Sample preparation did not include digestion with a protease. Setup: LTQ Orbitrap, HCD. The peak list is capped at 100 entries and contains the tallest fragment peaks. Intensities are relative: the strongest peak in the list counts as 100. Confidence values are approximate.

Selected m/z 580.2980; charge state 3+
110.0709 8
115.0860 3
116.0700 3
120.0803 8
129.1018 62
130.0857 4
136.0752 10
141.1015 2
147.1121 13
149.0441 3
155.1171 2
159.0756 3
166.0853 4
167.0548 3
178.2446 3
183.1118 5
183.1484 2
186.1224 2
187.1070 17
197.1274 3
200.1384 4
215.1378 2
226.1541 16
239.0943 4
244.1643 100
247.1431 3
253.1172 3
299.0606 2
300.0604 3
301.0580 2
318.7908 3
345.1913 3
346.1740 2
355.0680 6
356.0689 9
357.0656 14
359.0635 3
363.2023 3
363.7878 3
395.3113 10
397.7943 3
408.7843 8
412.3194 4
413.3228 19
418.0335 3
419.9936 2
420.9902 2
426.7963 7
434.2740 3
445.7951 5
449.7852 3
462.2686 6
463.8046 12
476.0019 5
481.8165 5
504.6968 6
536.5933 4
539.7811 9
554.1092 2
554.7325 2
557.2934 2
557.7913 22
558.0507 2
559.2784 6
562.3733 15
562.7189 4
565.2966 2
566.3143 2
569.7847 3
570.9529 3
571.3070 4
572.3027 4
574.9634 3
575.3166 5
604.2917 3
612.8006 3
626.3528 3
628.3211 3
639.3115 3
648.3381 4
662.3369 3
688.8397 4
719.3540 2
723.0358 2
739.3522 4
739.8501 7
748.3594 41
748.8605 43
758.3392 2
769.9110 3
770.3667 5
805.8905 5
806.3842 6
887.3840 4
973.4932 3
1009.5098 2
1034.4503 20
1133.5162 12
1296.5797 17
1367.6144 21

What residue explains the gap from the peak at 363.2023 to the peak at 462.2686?
Observed 99.0663, residue mass 99.0684, matched to valine (V).

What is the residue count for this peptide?
15 residues long.

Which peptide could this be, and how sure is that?
KAYVFERDQSVGDPK, 99%

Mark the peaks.
imm F 120.0803, y1-H2O 129.1018, y1-NH3 130.0857, imm Y 136.0752, y1 147.1121, b2-NH3 183.1118, b2 200.1384, y2-H2O 226.1541, y2 244.1643, b3-H2O 345.1913, b3-NH3 346.1740, b3 363.2023, a4 434.2740, b4 462.2686, b10-NH3 2+ 604.2917, b10 2+ 612.8006, y11 2+ 639.3115, b11 2+ 662.3369, y12 2+ 688.8397, b13-H2O 2+ 739.3522, b13-NH3 2+ 739.8501, b13 2+ 748.3594, b13 2+ M+1 748.8605, y13 2+ 770.3667, y14 2+ 805.8905, b8 1009.5098